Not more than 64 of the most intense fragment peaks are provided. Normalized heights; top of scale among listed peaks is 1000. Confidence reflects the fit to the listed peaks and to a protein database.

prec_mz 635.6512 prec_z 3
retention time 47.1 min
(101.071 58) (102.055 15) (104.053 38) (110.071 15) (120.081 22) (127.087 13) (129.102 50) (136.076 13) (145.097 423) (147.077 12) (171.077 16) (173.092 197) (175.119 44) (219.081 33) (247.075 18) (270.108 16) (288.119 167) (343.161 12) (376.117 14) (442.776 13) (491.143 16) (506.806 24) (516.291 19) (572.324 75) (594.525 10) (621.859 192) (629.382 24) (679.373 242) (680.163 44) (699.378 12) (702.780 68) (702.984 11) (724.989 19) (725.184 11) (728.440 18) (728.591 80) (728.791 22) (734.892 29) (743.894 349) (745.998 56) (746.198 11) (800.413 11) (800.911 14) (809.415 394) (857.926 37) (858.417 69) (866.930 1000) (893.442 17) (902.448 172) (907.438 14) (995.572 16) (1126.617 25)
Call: TADMEDVMQRVINNLR - 0.99
Mods: none
Formula: C77H133N25O27S2
Theoretical neutral mass: 1903.9244 Da
Protein match: Phosphoenolpyruvate-protein phosphotransferase (Amuc_1756, B2UML8)
Organism: Akkermansia muciniphila
Neutral mass: 1903.932 Da
Order not fixed by the main ion series: V11-I12, N13-L15
Peaks accounted for:
(101.071 58)[Imm-Q] (102.055 15)[Imm-E] (104.053 38)[Imm-M] (110.071 15)[?] (120.081 22)[?] (127.087 13)[?] (129.102 50)[?] (136.076 13)[?] (145.097 423)[a2] (147.077 12)[?] (171.077 16)[?] (173.092 197)[b2] (175.119 44)[y1] (219.081 33)[int DM-CO] (247.075 18)[int DM] (270.108 16)[b3-H2O] (288.119 167)[b3] (343.161 12)[?] (376.117 14)[int DME] (442.776 13)[y7²⁺] (491.143 16)[int DMED] (506.806 24)[y8²⁺] (516.291 19)[y4] (572.324 75)[y9²⁺] (594.525 10)[?] (621.859 192)[y10²⁺] (629.382 24)[?] (679.373 242)[y11²⁺] (680.163 44)[?] (699.378 12)[?] (702.780 68)[?] (702.984 11)[?] (724.989 19)[?] (725.184 11)[?] (728.440 18)[y6] (728.591 80)[?] (728.791 22)[?] (734.892 29)[y12-H2O²⁺] (743.894 349)[y12²⁺] (745.998 56)[?] (746.198 11)[?] (800.413 11)[y13-H2O²⁺] (800.911 14)[y13-H2O²⁺+i] (809.415 394)[y13²⁺] (857.926 37)[y14-H2O²⁺] (858.417 69)[y14-NH3²⁺] (866.930 1000)[y14²⁺] (893.442 17)[y15-H2O²⁺] (902.448 172)[y15²⁺] (907.438 14)[?] (995.572 16)[y8-NH3] (1126.617 25)[y9-NH3]

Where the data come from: Sample source (organism): Akkermansia muciniphila ATCC BAA-835. Recorded for this sample: strain: MucT (ATCC BAA-835); material: cells; medium: basal medium; treatment: vehicle control; time: 12 h. Digest: trypsin. The measurements used Orbitrap Exploris 480 as the mass spectrometer and HCD for fragmentation.